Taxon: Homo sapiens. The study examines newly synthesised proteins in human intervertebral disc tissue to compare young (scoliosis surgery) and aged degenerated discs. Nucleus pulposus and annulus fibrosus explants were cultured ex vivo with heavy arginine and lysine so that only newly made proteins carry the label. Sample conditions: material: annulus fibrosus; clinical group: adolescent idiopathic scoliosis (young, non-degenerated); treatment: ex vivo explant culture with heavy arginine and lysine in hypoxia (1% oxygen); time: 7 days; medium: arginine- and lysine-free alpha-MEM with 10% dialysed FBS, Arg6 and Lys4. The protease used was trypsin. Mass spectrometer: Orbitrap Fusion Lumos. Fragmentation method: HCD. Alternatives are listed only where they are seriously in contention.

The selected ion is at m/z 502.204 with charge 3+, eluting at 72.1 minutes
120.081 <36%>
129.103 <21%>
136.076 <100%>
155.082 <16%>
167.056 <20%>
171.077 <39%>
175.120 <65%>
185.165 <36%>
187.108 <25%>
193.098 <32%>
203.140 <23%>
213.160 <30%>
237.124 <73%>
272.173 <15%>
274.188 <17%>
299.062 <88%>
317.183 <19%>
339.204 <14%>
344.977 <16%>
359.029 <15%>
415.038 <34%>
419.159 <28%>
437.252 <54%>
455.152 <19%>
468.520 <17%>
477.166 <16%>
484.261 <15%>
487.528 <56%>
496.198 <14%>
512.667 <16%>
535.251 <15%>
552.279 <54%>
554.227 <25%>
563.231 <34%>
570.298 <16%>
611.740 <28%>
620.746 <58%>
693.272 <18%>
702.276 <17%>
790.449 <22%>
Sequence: TYDSYLGDDYVR with a calcium ion in place of two protons (+37.947 Da) (unlocalised)
Match probability: 0.90
Source protein: Serotransferrin (TF, Q29443)
Measured neutral mass: 1503.590 Da
Assignments:
m/z 175.12: y1
m/z 274.19: y2
m/z 437.25: y3
m/z 552.28: y4
m/z 563.23: y9++
m/z 620.75: y10++
m/z 702.28: y11++
m/z 468.52: y11+++
m/z 535.25: y4-NH3
m/z 554.23: y9-H2O++
m/z 611.74: y10-H2O++
m/z 693.27: y11-H2O++
m/z 237.12: a2
m/z 496.20: prec-H2O+++
m/z 136.08: Y immonium